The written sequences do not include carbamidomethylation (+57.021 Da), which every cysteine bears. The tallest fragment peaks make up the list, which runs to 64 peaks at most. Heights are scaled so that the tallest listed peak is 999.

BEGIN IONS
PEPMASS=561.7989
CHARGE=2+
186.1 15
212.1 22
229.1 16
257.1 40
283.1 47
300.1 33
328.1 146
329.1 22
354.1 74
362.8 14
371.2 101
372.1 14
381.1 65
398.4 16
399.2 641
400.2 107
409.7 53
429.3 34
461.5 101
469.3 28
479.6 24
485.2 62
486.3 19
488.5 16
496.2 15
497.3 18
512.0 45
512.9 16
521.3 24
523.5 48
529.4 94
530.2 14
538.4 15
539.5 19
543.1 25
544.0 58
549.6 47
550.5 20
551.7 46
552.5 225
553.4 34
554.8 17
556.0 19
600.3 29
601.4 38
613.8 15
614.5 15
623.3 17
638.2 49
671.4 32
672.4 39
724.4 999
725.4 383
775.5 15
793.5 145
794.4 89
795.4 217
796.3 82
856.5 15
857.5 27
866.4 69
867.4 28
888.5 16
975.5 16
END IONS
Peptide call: GGAAAAPAAPSGPK, 0.99
Modified residues: none
Precursor error: +0.3 ppm
Backbone bonds with an ion: 6 of 13
Peak annotations: 257.1 [b4]; 283.1 [y3-H2O]; 300.1 [a5]; 328.1 [b5]; 371.2 [a6 or y4-NH3]; 381.1 [b6-H2O]; 399.2 [b6]; 400.2 [b6 iso1]; 469.3 [y11(2+)]; 485.2 [y5]; 486.3 [y5 iso1]; 496.2 [b7]; 552.5 [precursor-H2O(2+)]; 638.2 [b9]; 724.4 [y8]; 725.4 [y8 iso1]; 795.4 [y9]; 796.3 [y9 iso1]; 866.4 [y10]; 867.4 [y10 iso1]

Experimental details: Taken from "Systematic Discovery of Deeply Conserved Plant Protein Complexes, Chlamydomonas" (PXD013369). Sample species: Chlamydomonas reinhardtii. Recorded for this sample: run type: fraction series; strain: UTEX 2337 (cell wall-less); material: whole cells; extract: nuclear extract (CelLytic PN kit); method: size exclusion fractionation (BioSep-SEC-s4000), Orbitrap Fusion; fraction: 14. The proteins had been digested by trypsin. Fragments were measured at unit resolution, so match them within 0.5 m/z.